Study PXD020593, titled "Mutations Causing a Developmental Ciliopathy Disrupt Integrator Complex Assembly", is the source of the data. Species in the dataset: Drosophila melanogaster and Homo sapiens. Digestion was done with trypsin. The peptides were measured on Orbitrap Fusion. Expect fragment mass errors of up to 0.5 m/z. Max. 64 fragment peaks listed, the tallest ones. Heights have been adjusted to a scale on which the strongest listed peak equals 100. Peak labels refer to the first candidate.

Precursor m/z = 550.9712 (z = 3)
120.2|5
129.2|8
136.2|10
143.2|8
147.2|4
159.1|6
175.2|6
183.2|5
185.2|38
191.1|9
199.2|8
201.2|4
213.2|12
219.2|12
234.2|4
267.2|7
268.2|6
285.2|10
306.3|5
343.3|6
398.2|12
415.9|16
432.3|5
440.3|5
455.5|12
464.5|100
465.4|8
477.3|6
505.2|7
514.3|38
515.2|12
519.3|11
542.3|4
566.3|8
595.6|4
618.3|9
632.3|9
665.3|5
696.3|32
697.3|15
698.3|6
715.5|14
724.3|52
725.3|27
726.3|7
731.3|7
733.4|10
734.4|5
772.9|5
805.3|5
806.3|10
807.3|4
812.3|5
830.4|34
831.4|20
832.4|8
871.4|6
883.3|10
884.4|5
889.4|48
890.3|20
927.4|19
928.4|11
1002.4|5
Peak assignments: 175.2 (y1); 432.3 (y4); 519.3 (y5); 632.3 (y6); 733.4 (y7); 830.4 (y8); 415.9 (y8 2+); 927.4 (y9); 464.5 (y9 2+); 514.3 (b4); 724.3 (b6); 1002.4 (b9-NH3); 696.3 (a6); 515.2 (b4 iso1); 725.3 (b6 iso1); 734.4 (y7 iso1); 831.4 (y8 iso1); 928.4 (y9 iso1)
Best match: REPMPLPPTLSGSLR
Reliability: 99%
Alternatives: -
Molecular formula: C72H123N21O21S
Explained intensity: 50%
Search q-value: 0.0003